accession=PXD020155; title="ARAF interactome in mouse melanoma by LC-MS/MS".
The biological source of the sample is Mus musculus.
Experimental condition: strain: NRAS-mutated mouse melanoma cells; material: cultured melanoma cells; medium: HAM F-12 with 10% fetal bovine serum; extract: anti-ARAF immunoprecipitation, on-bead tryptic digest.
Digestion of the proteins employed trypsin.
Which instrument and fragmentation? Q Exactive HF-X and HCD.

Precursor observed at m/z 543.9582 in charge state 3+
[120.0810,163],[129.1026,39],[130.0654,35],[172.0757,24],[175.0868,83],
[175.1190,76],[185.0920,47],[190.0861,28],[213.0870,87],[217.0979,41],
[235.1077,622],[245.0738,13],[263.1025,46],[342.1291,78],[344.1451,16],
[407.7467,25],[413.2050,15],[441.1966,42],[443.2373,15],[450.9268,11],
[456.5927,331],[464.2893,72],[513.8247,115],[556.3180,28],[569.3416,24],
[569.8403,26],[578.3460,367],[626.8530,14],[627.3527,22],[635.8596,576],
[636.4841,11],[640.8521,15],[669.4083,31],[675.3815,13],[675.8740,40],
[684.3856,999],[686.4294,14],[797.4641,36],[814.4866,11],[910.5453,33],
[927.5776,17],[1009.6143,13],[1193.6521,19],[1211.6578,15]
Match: DFPDEVLQLIRER
Confidence in the match: 99%
Calculated monoisotopic mass: 1628.8522 Da; Precursor mass error: +0.3 ppm; Matched intensity: 91%; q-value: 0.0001; Protein match: Mitochondrial tRNA methylthiotransferase CDK5RAP1 (Cdk5rap1, Q8BTW8); Position in protein: 364-376; Observed mass: 1628.853 Da; Residues the ladder does not order: D1-F2, L9-E12
Assignments:
[120.0810,163] "imm. F",[129.1026,39] "?",[130.0654,35] "?",[172.0757,24] "?",[175.0868,83] "?",
[175.1190,76] "y1",[185.0920,47] "int. PD-CO",[190.0861,28] "?",[213.0870,87] "int. PD",[217.0979,41] "?",
[235.1077,622] "a2",[245.0738,13] "?",[263.1025,46] "b2",[342.1291,78] "int. PDE",[344.1451,16] "int. DEV",
[407.7467,25] "y6²⁺",[413.2050,15] "?",[441.1966,42] "int. PDEV",[443.2373,15] "y3-NH3",[450.9268,11] "?",
[456.5927,331] "y11³⁺",[464.2893,72] "y7²⁺",[513.8247,115] "y8²⁺",[556.3180,28] "y4-NH3",[569.3416,24] "y9-H2O²⁺",
[569.8403,26] "y9-H2O²⁺ M+1",[578.3460,367] "y9²⁺",[626.8530,14] "y10-H2O²⁺",[627.3527,22] "?",[635.8596,576] "y10²⁺",
[636.4841,11] "?",[640.8521,15] "?",[669.4083,31] "y5-NH3",[675.3815,13] "y11-H2O²⁺",[675.8740,40] "y11-NH3²⁺",
[684.3856,999] "y11²⁺",[686.4294,14] "y5",[797.4641,36] "y6-NH3",[814.4866,11] "y6",[910.5453,33] "y7-NH3",
[927.5776,17] "y7",[1009.6143,13] "y8-NH3",[1193.6521,19] "?",[1211.6578,15] "?"